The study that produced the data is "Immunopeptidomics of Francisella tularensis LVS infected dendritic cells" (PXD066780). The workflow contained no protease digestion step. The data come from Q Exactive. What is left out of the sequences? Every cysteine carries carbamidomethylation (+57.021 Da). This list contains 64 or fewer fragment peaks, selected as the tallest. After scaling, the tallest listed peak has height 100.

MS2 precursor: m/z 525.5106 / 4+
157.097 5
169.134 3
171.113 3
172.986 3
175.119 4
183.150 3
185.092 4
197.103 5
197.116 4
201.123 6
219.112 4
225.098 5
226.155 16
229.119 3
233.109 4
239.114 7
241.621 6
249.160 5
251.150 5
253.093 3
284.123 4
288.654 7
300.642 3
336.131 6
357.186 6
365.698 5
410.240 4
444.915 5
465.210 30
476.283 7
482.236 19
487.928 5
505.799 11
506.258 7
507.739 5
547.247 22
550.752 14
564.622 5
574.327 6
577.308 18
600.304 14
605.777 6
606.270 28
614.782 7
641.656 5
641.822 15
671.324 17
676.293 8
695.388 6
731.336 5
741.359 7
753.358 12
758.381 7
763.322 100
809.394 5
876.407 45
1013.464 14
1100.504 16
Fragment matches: 547.247 (y4), 676.293 (y5), 763.322 (y6), 876.407 (y7), 1013.464 (y8), 1100.504 (y9), 550.752 (y9^2+), 614.782 (y10^2+), 671.324 (y11^2+), 809.394 (y13^2+), 482.236 (b4), 241.621 (b4^2+), 758.381 (b6), 605.777 (y10-H2O^2+), 606.270 (y10-NH3^2+), 465.210 (b4-NH3), 233.109 (b4-NH3^2+), 577.308 (b5-H2O), 741.359 (b6-NH3), 197.103 (internal-SH-CO), 201.123 (internal-IS), 225.098 (internal-SH), 229.119 (internal-DL), 239.114 (internal-TH), 251.150 (internal-HI), 253.093 (internal-HD)
First choice: KTHDLYIQSHISENREE [firm, 99%]
Mods: none | Formula: C89H139N27O32 | Monoisotopic mass: 2098.0079 Da | Precursor mass error: +2.5 ppm | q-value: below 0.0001 | Source protein: Guanine deaminase (Gda, Q9R111) | Position in protein: 231-247 | Precursor neutral mass: 2098.013 Da | Order not shown by the fragments: K1-D4, L5-Y6, N14-E17